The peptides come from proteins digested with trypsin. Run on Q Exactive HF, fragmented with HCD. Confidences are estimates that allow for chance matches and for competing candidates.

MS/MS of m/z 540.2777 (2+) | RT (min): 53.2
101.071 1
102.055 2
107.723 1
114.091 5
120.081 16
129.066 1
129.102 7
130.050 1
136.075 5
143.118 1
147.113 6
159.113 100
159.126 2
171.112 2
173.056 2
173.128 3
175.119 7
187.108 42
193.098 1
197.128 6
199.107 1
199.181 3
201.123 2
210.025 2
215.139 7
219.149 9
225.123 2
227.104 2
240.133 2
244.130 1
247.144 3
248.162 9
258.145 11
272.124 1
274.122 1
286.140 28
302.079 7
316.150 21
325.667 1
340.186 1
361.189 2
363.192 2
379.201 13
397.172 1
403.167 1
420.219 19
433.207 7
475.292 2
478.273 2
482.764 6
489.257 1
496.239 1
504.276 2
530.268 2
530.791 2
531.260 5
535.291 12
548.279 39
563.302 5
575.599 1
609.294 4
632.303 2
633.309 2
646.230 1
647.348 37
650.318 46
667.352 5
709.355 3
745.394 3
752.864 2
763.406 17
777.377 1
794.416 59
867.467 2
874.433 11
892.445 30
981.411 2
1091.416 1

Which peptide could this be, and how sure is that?
DGIFVQGSTR, probability 99%

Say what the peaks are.
101.071 imm Q, 120.081 imm F, 173.056 b2, 175.119 y1, 258.145 a3, 286.140 b3, 420.219 y4, 433.207 b4, 482.764 y9^2, 530.268 y5-18, 548.279 y5, 647.348 y6, 794.416 y7
Apparently also in the isolation window: SVEIDGVMTK (2+, m/z 539.78): 147.113 y1, 187.108 b2, 248.162 y2, 316.150 b3, 379.201 y3, 478.273 y4, 535.291 y5, 650.318 y6, 763.406 y7, 892.445 y8